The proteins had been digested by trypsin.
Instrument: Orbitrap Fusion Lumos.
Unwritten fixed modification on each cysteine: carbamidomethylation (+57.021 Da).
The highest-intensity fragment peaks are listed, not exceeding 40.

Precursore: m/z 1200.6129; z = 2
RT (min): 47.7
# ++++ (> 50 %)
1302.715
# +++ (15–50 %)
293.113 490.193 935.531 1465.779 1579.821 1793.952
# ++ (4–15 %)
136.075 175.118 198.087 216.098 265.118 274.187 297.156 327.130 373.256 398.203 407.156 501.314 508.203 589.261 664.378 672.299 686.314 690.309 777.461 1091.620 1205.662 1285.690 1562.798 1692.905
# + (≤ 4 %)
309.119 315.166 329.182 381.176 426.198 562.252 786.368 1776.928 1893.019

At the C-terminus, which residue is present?
The residue is arginine (R).

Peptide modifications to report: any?
No, none.

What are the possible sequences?
YENTVTINYPNGVGTIYQVVR (near certain)

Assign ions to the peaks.
175.118 -> y1, 274.187 -> y2, 373.256 -> y3, 501.314 -> y4, 664.378 -> y5, 777.461 -> y6, 935.531 -> y8, 1091.620 -> y10, 1205.662 -> y11, 1302.715 -> y12, 1465.779 -> y13, 1579.821 -> y14, 1692.905 -> y15, 1793.952 -> y16, 1893.019 -> y17, 293.113 -> b2, 407.156 -> b3, 508.203 -> b4, 1285.690 -> y12-NH3, 1562.798 -> y14-NH3, 1776.928 -> y16-NH3, 490.193 -> b4-H2O, 589.261 -> b5-H2O, 690.309 -> b6-H2O, 265.118 -> a2, 198.087 -> int. NT-H2O, 216.098 -> int. NT, 297.156 -> int. NTV-H2O, 315.166 -> int. NTV, 329.182 -> int. TIN, 136.075 -> Imm-Y

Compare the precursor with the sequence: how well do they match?
Calc. m/z 1200.6133, error -0.4 ppm.

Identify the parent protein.
Uncharacterized protein (CTM46_05055, A0A2D3LJW3), residues 324 to 344; it is shared, with other genes numbering 7.

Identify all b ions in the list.
b2, b3 and b4.

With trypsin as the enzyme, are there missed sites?
None present.